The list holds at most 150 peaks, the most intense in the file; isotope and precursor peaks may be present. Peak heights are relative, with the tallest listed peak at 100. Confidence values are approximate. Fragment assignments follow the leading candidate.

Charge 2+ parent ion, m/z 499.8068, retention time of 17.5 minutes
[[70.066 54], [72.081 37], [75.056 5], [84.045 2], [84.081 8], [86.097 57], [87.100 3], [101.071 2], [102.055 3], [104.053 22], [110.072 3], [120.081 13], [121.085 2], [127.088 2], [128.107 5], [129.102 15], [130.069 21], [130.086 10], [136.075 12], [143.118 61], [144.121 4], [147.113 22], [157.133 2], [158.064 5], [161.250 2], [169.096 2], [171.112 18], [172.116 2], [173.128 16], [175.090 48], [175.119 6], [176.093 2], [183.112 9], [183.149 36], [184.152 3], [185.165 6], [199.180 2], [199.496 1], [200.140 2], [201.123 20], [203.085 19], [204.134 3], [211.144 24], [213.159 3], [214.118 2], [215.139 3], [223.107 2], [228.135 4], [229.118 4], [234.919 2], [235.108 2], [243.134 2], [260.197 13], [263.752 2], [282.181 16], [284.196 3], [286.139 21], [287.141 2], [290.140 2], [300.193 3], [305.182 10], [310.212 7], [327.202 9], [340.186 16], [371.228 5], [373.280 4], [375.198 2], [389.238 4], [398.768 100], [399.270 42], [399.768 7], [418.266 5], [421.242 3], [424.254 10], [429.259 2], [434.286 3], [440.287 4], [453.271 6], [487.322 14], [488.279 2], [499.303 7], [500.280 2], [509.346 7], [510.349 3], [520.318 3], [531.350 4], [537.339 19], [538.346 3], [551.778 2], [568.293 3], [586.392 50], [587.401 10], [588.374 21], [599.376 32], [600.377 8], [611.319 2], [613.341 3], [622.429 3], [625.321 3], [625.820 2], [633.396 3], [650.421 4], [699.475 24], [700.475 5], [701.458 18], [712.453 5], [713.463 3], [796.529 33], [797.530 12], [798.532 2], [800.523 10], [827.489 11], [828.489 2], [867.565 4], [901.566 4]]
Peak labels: y1 +K = 147.113, y2 +L = 260.197, y3 +L = 373.280, y4 +N = 487.322, y5 +V = 586.392, y6 +L = 699.475, y7 +P = 796.529, y7^2+ = 398.768, y8 +A = 867.565, y8^2+ = 434.286, b2 +MA = 203.085, y1-H2O = 129.102, y1-NH3 = 130.086, a2 = 175.090, internal-AP = 169.096, internal-PL-CO = 183.149, internal-LV-CO = 185.165, internal-NL-CO = 200.140, internal-PL = 211.144, internal-LV = 213.159, internal-VN = 214.118, internal-NL = 228.135, internal-APL = 282.181, internal-PLV = 310.212, internal-LVN = 327.202, internal-PLVN = 424.254, internal-LVNL = 440.287, internal-PLVNL = 537.339, internal-PLVNLL = 650.421, P immonium = 70.066, V immonium = 72.081, K-NH3 immonium = 84.081, L/I immonium = 86.097, M immonium = 104.053, L/I immonium iso1 = 87.100, a2 iso1 = 176.093, internal-PL-CO iso1 = 184.152, y7^2+ iso1 = 399.270, y7^2+ iso2 = 399.768, internal-PLVNL iso1 = 538.346, y5 iso1 = 587.401, y6 iso1 = 700.475, y7 iso1 = 797.530, y7 iso2 = 798.532
What it could be:
1) MAPLVNLLK - 0.99
Molecular formula: C46H83N11O11S | Precursor error: -0.4 ppm | Bond coverage: 8 of 8 | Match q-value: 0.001 | Neutral mass: 997.599 Da | Stretches of unproven order: none

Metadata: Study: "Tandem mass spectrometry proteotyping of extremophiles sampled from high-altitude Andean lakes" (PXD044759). The sample: organism: unclassified Chromatiaceae bacterium; strain: isolate SS13; material: cells. The protease used was trypsin. For these measurements the instrument was Q Exactive HF.